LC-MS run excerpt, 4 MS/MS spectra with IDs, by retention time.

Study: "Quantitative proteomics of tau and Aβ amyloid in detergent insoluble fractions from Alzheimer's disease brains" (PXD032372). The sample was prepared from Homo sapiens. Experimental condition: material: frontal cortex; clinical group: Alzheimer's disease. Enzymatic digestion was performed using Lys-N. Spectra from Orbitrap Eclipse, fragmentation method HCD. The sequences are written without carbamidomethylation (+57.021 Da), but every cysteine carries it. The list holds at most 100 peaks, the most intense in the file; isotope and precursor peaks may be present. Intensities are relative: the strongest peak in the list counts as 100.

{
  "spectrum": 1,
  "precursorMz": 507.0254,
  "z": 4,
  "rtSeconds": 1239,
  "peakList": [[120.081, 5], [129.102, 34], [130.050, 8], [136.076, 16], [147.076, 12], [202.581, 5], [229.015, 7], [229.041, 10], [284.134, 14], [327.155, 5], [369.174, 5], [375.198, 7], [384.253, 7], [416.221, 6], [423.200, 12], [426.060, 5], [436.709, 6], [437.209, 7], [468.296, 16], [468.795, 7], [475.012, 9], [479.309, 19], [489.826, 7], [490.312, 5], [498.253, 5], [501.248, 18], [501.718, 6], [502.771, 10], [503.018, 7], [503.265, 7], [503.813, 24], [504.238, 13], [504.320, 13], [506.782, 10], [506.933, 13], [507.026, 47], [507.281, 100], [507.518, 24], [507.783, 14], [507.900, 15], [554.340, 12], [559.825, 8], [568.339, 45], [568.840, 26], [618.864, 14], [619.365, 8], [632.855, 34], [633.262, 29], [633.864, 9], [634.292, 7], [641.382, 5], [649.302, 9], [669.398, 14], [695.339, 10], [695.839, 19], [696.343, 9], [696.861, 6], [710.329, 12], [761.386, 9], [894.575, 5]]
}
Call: KRRALAAPAAEEKEEARE, probability 90%
PTMs: none; Monoisotopic mass: 2024.0763 Da; Precursor error: -1.9 ppm; Matched intensity: 47%; Protein: Large neutral amino acids transporter small subunit 1 (SLC7A5, Q01650); Position in protein: 7-24
Assigned peaks: y1-H2O at 130.050 | PAAE internal at 369.174 | y3 at 375.198 | b7++ at 384.253 | y7-H2O++ at 436.709 | y7-NH3++ at 437.209 | b9++ at 468.296 | b9++ isotope at 468.795 | y8-NH3++ at 501.718 | precursor-NH3++++ at 502.771 | precursor-NH3++++ isotope at 503.018 | precursor-NH3++++ 2nd isotope at 503.265 | b10++ at 503.813 | y4 at 504.238 | precursor++++ at 507.026 | precursor++++ isotope at 507.281 | b11-NH3++ at 559.825 | b11++ at 568.339 | b11++ isotope at 568.840 | b12++ at 632.855 | y6 at 761.386

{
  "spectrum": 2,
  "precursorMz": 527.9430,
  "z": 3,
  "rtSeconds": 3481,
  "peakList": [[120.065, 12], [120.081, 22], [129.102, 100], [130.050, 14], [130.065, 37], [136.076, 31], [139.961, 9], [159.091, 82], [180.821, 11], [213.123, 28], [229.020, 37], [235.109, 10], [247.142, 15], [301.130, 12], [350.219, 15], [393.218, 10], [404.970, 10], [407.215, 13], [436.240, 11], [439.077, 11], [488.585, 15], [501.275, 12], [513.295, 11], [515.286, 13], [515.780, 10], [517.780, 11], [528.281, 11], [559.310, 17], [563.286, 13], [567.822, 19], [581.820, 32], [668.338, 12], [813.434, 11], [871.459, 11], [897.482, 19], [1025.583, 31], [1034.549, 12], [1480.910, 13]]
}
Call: KYAAELHLVHWNT, probability 90%
PTMs: none; Monoisotopic mass: 1580.8100 Da; Precursor error: -1.8 ppm; Matched intensity: 34%
Assigned peaks: y1 at 120.065 | imm(Y) at 136.076 | imm(W) at 159.091 | HLV internal at 350.219 | b7++ at 407.215 | y8-H2O++ at 501.275 | b9++ at 513.295 | b5 at 563.286 | b10++ at 581.820 | b7 at 813.434 | b9 at 1025.583

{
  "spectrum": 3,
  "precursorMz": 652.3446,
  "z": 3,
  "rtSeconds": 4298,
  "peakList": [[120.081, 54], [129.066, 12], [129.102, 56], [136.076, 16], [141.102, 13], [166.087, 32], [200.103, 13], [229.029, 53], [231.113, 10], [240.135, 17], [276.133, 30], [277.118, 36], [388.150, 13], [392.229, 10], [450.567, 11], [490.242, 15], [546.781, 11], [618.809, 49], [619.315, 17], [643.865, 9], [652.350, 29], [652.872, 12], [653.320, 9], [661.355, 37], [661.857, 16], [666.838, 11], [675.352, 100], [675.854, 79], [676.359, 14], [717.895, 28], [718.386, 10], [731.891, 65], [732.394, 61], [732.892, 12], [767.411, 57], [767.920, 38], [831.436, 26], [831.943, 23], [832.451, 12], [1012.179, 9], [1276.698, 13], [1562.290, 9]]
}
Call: KEPVSRHLCELLAQQF, probability 90%
PTMs: only the fixed ones; Monoisotopic mass: 1954.0095 Da; Precursor error: +1.3 ppm; Matched intensity: 62%; Protein: AP-2 complex subunit alpha-1 (AP2A1, O95782); Position in protein: 962-977
Assigned peaks: imm(F) at 120.081 | y1 at 166.087 | AQ internal at 200.103 | b2-H2O at 240.135 | y2-H2O at 276.133 | y2-NH3 at 277.118 | b10++ at 618.809 | b10++ isotope at 619.315 | b11-NH3++ at 666.838 | b11++ at 675.352 | b11++ isotope at 675.854 | b11++ 2nd isotope at 676.359 | b12++ at 731.891 | b12++ isotope at 732.394 | b12++ 2nd isotope at 732.892 | b13++ at 767.411 | b14++ at 831.436 | b14++ isotope at 831.943 | b14++ 2nd isotope at 832.451

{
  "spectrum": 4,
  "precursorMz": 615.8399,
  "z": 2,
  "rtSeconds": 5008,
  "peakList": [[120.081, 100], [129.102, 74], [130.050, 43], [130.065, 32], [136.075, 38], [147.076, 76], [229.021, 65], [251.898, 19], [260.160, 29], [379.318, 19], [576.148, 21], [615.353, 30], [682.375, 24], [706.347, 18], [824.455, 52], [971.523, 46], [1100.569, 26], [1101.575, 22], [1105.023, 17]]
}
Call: KIDPEVAAFLQ, probability 90%
PTMs: none; Monoisotopic mass: 1229.6656 Da; Precursor error: -0.3 ppm; Matched intensity: 49%; Protein: Phosphomannomutase 1 (PMM1, Q92871); Position in protein: 30-40
Assigned peaks: imm(F) at 120.081 | y1-NH3 at 130.050 | y1 at 147.076 | y2 at 260.160 | b6 at 682.375 | b8 at 824.455 | b9 at 971.523